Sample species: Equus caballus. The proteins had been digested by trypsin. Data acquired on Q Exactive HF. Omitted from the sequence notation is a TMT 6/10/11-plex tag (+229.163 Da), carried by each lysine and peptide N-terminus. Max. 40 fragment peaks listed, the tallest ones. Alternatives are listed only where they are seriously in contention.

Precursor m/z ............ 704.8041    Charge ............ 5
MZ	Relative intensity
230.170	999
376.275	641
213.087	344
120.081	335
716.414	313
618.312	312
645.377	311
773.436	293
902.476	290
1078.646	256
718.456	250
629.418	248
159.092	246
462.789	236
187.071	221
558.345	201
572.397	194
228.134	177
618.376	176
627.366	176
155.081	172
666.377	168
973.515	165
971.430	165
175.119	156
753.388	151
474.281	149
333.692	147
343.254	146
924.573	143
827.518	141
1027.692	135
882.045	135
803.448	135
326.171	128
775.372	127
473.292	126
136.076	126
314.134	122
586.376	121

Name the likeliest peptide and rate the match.
LTNSAGEATETLNIIVLDKPGPPTGPVK (prob. 0.99)

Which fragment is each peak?
m/z 155.081: internal-PG
m/z 187.071: internal-GE
m/z 228.134: internal-LN
m/z 230.170: whole tag
m/z 343.254: b1
m/z 376.275: y1
m/z 462.789: y7^2
m/z 473.292: internal-DK
m/z 558.345: b3
m/z 572.397: y3
m/z 586.376: internal-LDK
m/z 627.366: b4-H2O
m/z 629.418: y4
m/z 645.377: b4
m/z 716.414: b5
m/z 718.456: y10^2
m/z 773.436: b6
m/z 827.518: y6
m/z 882.045: y13^2
m/z 902.476: b7
m/z 924.573: y7
m/z 973.515: b8
m/z 1078.646: y9